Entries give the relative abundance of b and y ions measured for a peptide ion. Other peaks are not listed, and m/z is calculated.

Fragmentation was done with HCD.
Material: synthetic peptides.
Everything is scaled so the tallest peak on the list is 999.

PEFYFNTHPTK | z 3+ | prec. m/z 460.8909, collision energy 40
147.113	569 [y1]
227.103	959 [b2]
248.160	410 [y2]
292.164	20 [y5++]
345.213	999 [y3]
374.171	509 [b3]
422.719	50 [y7++]
504.251	30 [y8++]
537.234	110 [b4]
583.320	100 [y5]
697.363	200 [y6]
844.431	200 [y7]
1007.495	70 [y8]

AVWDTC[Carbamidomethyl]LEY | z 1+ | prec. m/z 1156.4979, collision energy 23
171.113	10 [b2]
311.124	10 [y2]
357.192	30 [b3]
424.208	20 [y3]
472.219	70 [b4]
573.267	280 [b5]
584.238	180 [y4]
685.286	130 [y5]
733.297	380 [b6]
800.313	60 [y6]
846.381	679 [b7]
975.424	999 [b8]
986.392	350 [y7]

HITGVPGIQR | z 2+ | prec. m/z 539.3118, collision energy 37
175.119	90 [y1]
251.150	370 [b2]
303.178	10 [y2]
352.198	20 [b3]
409.219	20 [b4]
508.288	30 [b5]
570.336	250 [y5]
669.404	20 [y6]
726.426	160 [y7]
827.473	999 [y8]
940.557	240 [y9]

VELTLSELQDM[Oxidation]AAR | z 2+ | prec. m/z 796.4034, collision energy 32
175.119	110 [y1]
229.118	999 [b2]
246.156	60 [y2]
317.193	70 [y3]
342.202	200 [b3]
410.703	10 [y7++]
443.250	200 [b4]
464.229	130 [y4]
475.224	20 [y8++]
518.740	10 [y9++]
556.334	30 [b5]
579.255	160 [y5]
707.314	200 [y6]
772.409	10 [b7]
820.398	280 [y7]
949.441	190 [y8]
1036.473	629 [y9]
1149.557	230 [y10]
1250.604	180 [y11]
1363.689	70 [y12]

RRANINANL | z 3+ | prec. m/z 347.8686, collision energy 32
132.102	100 [y1]
192.627	10 [b3++]
249.648	230 [b4++]
306.190	130 [b5++]
363.212	999 [b6++]
398.730	180 [b7++]
455.752	230 [b8++]
498.290	20 [b4]
611.374	30 [b5]
725.417	50 [b6]
796.454	10 [b7]

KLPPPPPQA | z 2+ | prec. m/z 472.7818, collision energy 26
218.114	108 [y2]
218.650	36 [b4++]
242.186	542 [b2]
267.176	794 [b5++]
315.166	445 [y3]
315.702	734 [b6++]
339.239	253 [b3]
364.229	156 [b7++]
412.219	481 [y4]
428.258	325 [b8++]
436.292	385 [b4]
509.272	794 [y5]
533.345	457 [b5]
606.325	590 [y6]
630.397	373 [b6]
703.377	999 [y7]
727.450	120 [b7]
855.509	72 [b8]

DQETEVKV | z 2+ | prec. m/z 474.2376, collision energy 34
118.086	180 [y1]
244.093	779 [b2]
246.181	999 [y2]
288.174	20 [y5++]
345.250	380 [y3]
373.135	130 [b3]
474.183	10 [b4]
474.292	140 [y4]
575.340	350 [y5]
603.226	30 [b5]
702.294	10 [b6]
704.383	430 [y6]
830.389	20 [b7]

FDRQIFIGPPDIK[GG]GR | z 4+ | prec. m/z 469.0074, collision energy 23
232.140	170 [y2]
237.643	30 [y3++]
263.103	10 [b2]
274.135	40 [b4++]
294.185	120 [y4++]
299.503	40 [y7+++]
318.510	20 [y8+++]
330.677	100 [b5++]
356.205	50 [y9+++]
400.225	140 [y6++]
404.211	230 [b6++]
405.228	50 [y10+++]
419.204	10 [b3]
448.751	999 [y7++]
460.753	60 [b7++]
474.278	240 [y3]
477.262	979 [y8++]
489.264	110 [b8++]
533.804	440 [y9++]
537.642	20 [y13+++]
537.790	30 [b9++]
547.262	120 [b4]
575.985	40 [y14+++]
587.362	80 [y4]
607.338	140 [y10++]
643.830	50 [b11++]
660.346	290 [b5]
702.389	60 [y5]
799.442	260 [y6]
807.415	230 [b6]
896.495	20 [y7]
920.499	70 [b7]
953.516	50 [y8]
977.520	40 [b8]

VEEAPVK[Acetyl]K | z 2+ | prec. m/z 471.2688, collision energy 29
147.113	80 [y1]
229.118	799 [b2]
257.173	200 [y4++]
292.692	40 [y5++]
317.218	380 [y2]
358.161	190 [b3]
416.287	50 [y3]
429.198	40 [b4]
513.340	999 [y4]
584.377	470 [y5]
713.419	869 [y6]
842.462	360 [y7]

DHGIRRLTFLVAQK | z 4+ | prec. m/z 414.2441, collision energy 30
147.113	500 [y1]
223.142	55 [y4++]
253.093	139 [b2]
275.171	55 [y2]
317.182	55 [b8+++]
346.208	444 [y3]
366.205	139 [b9+++]
403.900	222 [b10+++]
436.923	83 [b11+++]
445.277	305 [y4]
467.961	305 [y12+++]
475.270	55 [b8++]
513.647	83 [y13+++]
548.804	638 [b9++]
558.361	28 [y5]
605.346	999 [b10++]
654.880	583 [b11++]
690.399	361 [b12++]

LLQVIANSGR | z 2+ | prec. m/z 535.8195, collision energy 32
175.119	20 [y1]
227.175	350 [b2]
309.172	30 [y6++]
319.172	70 [y3]
355.234	440 [b3]
422.735	20 [y8++]
433.215	190 [y4]
454.302	90 [b4]
504.252	649 [y5]
617.337	999 [y6]
716.405	859 [y7]
844.464	779 [y8]
957.548	70 [y9]

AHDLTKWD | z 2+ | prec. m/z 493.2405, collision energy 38
209.103	999 [b2]
320.124	140 [y2]
324.130	599 [b3]
437.214	110 [b4]
448.219	100 [y3]
457.722	70 [y7++]
538.262	70 [b5]
549.267	40 [y4]
666.357	30 [b6]
777.378	40 [y6]

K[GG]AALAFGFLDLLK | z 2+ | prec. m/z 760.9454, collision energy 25
147.113	110 [y1]
260.197	90 [y2]
314.182	599 [b2]
373.281	130 [y3]
385.219	719 [b3]
460.753	10 [b8++]
488.308	100 [y4]
498.303	689 [b4]
517.295	10 [b9++]
569.341	539 [b5]
574.809	80 [b10++]
601.392	90 [y5]
631.351	60 [b11++]
687.893	30 [b12++]
716.409	320 [b6]
748.460	80 [y6]
773.430	60 [b7]
805.482	480 [y7]
920.499	80 [b8]
952.550	679 [y8]
1023.587	969 [y9]
1033.583	70 [b9]
1136.671	639 [y10]
1148.610	100 [b10]
1207.708	999 [y11]
1261.694	100 [b11]
1278.746	150 [y12]
1374.778	90 [b12]

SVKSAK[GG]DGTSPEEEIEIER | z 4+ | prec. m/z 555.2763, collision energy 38
175.119	360 [y1]
187.108	100 [b2]
304.162	210 [y2]
402.235	40 [b4]
417.246	480 [y3]
473.272	50 [b5]
538.273	20 [b10++]
546.288	999 [y4]
651.320	20 [b12++]
659.372	400 [y5]
715.410	30 [b6]
788.415	150 [y6]
830.437	30 [b7]
917.457	90 [y7]
988.506	50 [b9]
1046.500	30 [y8]
1075.538	110 [b10]